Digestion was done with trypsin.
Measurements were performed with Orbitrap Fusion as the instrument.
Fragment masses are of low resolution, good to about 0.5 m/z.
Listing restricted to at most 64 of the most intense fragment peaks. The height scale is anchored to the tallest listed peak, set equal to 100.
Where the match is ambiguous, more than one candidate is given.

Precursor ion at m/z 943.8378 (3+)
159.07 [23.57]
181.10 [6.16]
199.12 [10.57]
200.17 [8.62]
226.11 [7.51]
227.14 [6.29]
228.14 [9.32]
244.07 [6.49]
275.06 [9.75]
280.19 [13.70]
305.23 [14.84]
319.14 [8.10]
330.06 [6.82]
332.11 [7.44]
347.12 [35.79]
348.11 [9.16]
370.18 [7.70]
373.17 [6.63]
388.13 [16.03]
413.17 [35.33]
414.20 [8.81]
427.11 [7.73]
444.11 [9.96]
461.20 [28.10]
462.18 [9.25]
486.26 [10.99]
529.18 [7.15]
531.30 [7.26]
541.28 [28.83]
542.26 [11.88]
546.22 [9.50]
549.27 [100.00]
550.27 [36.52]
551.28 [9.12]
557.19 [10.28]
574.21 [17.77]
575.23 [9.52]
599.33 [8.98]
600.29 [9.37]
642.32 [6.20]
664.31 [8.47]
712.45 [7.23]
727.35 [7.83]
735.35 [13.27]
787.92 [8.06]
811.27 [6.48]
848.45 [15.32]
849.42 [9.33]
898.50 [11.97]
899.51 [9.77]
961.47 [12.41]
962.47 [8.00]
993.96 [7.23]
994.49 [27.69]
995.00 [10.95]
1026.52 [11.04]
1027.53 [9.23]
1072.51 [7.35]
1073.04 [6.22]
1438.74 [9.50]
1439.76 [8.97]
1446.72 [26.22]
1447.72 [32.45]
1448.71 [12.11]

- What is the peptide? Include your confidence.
  WC(+57.02)NLIGVPTVDKPQFIILADPFSAK
P(correct): 99%

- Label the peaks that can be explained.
  y3 +SAK at 305.23; y5 +PF at 549.27; y5^2+ at 275.06; y6 +D at 664.31; y7 +A at 735.35; y8 +L at 848.45; y9 +I at 961.47; y13 at 1446.72; y14^2+ +K at 787.92; y18^2+ at 994.49; y20^2+ +GV at 1072.51; b2 +WC(+57.02) at 347.12; b3 +N at 461.20; b4 +L at 574.21; y5-H2O at 531.30; b2-NH3 at 330.06; b3-NH3 at 444.11; b4-NH3 at 557.19; b6-NH3 at 727.35; a2 at 319.14; a4 at 546.22; immonium W at 159.07; b3 iso1 at 462.18; y5 iso1 at 550.27; y8 iso1 at 849.42; y9 iso1 at 962.47